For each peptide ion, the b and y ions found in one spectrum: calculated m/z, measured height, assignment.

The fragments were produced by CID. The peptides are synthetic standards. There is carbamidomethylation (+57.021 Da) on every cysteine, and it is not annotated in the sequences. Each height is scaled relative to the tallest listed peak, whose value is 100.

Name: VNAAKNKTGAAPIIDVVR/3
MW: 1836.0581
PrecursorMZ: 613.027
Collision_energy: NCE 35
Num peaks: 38
214.1186 6 b2
285.1557 7 b3
356.1928 3 b4
373.2558 13 y3
406.2554 48 y7++
414.2403 4 b8++
441.7740 4 y8++
442.7511 3 b9++
478.2696 1 b10++
484.2878 1 b5
488.2827 13 y4
505.8033 12 y10++
513.7881 15 b11++
556.3271 1 y11++
562.3146 2 b12++
598.3307 2 b6
601.3668 18 y5
618.8566 2 b13++
620.3746 2 y12++
675.3986 3 b14++
677.3961 10 y13++
714.4509 14 y6
726.4257 6 b7
732.9121 15 b15++
741.4435 8 y14++
776.9621 9 y15++
782.4463 5 b16++
811.5036 100 y7
812.4807 81 y16++
831.9805 2 b17++
869.5021 6 y17++
882.5407 11 y8
884.4948 2 b9
953.5778 3 y9
955.5320 4 b10
1010.5993 8 y10
1026.5691 21 b11
1111.6470 3 y11

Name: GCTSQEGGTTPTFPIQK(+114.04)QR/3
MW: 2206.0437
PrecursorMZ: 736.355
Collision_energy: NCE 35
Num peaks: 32
218.0594 3 b2
303.1775 3 y2
319.1071 5 b3
406.1391 1 b4
442.2591 55 y6++
515.7933 26 y7++
534.1977 5 b5
545.3154 12 y3
566.3171 1 y8++
614.8435 50 y9++
663.2403 17 b6
665.3673 19 y10++
673.3740 15 y4
715.8912 23 y11++
720.2617 5 b7
744.4019 4 y12++
772.9126 49 y13++
777.2832 2 b8
786.4581 5 y5
837.4339 65 y14++
878.3309 3 b9
883.5108 42 y6
901.4632 28 y15++
944.9792 30 y16++
952.9440 2 b17++
979.3785 8 b10
995.5031 100 y17++
1016.9733 2 b18++
1030.5792 5 y7
1177.4790 3 b12
1228.6797 5 y9
1324.5474 7 b13

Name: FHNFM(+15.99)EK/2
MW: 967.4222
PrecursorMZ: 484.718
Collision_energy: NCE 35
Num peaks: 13
273.6266 26 b4++
276.1554 2 y2
285.1346 74 b2
285.6332 11 y4++
399.1775 9 b3
411.1842 60 y6++
423.1908 4 y3
546.2460 4 b4
570.2592 13 y4
684.3021 100 y5
693.2814 13 b5
821.3610 2 y6
822.3239 13 b6

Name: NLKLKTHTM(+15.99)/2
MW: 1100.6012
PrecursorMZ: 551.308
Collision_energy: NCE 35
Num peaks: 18
166.0532 21 y1
228.1343 18 b2
253.1074 3 y4++
267.1009 24 y2
356.2292 12 b3
404.1598 15 y3
418.2610 6 b7++
437.7444 97 y7++
469.3133 85 b4
494.2864 35 y8++
505.2075 38 y4
597.4083 12 b5
633.3025 53 y5
698.4559 6 b6
746.3865 100 y6
835.5148 24 b7
874.4815 53 y7
936.5625 38 b8

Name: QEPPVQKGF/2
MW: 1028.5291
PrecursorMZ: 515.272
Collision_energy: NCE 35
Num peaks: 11
166.0863 2 y1
223.1077 2 y2
240.1343 4 y4++
258.1085 15 b2
338.1949 2 y6++
351.2027 9 y3
386.7213 100 y7++
432.7323 9 b8++
479.2613 13 y4
675.3824 4 y6
772.4352 41 y7

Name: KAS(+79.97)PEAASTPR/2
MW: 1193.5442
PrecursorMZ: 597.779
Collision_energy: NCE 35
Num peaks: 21
175.1190 2 y1
200.1394 8 b2
272.1717 5 y2
366.1878 1 y7++
367.1377 6 b3
373.2194 4 y3
414.7141 6 y8++
460.2514 6 y4
498.2133 1 y9++
510.7235 2 b10++
531.2885 18 y5
533.7319 4 y10++
602.3256 6 y6
664.2702 3 b6
731.3682 2 y7
735.3073 4 b7
822.3394 1 b8
828.4210 100 y8
923.3870 2 b9
995.4194 6 y9
1066.4564 4 y10

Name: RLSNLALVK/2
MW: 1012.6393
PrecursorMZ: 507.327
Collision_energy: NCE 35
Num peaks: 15
147.1128 5 y1
246.1812 18 y2
292.6794 1 b5++
328.1979 13 b6++
359.2653 8 y3
384.7400 7 b7++
430.3024 4 y4
434.2742 1 b8++
471.2674 4 b4
584.3515 13 b5
655.3886 50 b6
744.4614 1 y7
768.4727 100 b7
857.5455 3 y8
867.5411 67 b8

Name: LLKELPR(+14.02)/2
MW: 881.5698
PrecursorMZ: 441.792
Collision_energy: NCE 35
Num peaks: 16
189.1346 10 y1
227.1754 10 b2
242.6601 4 b4++
286.1874 10 y2
299.2021 2 b5++
328.7081 100 y5++
347.7285 2 b6++
355.2704 5 b3
385.2502 31 y6++
399.2714 24 y3
484.3130 12 b4
528.3140 51 y4
597.3970 7 b5
656.4090 44 y5
694.4498 7 b6
769.4930 2 y6

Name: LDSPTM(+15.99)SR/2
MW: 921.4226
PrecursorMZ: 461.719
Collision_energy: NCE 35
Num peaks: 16
175.1190 3 y1
229.1183 43 b2
262.1510 9 y2
304.1471 14 y5++
316.1503 28 b3
347.6631 100 y6++
405.1765 8 y7++
409.1864 6 y3
413.2031 3 b4
510.2341 7 y4
514.2507 1 b5
607.2868 55 y5
661.2861 3 b6
694.3188 100 y6
748.3182 2 b7
809.3458 10 y7

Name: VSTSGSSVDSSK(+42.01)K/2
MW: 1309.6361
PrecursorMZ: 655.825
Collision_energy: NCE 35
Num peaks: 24
288.1554 1 b3
317.2183 5 y2
375.1874 5 b4
404.2504 15 y3
432.2089 4 b5
440.2245 1 y8++
468.7353 4 y9++
491.2824 33 y4
512.2513 7 y10++
519.2409 6 b6
562.7751 100 y11++
582.7726 1 b12++
606.2729 95 b7
705.3777 38 y6
792.4098 44 y7
820.3683 17 b9
879.4418 37 y8
907.4003 3 b10
936.4633 61 y9
994.4324 2 b11
1023.4953 40 y10
1124.5430 19 y11
1164.5378 10 b12
1211.5750 5 y12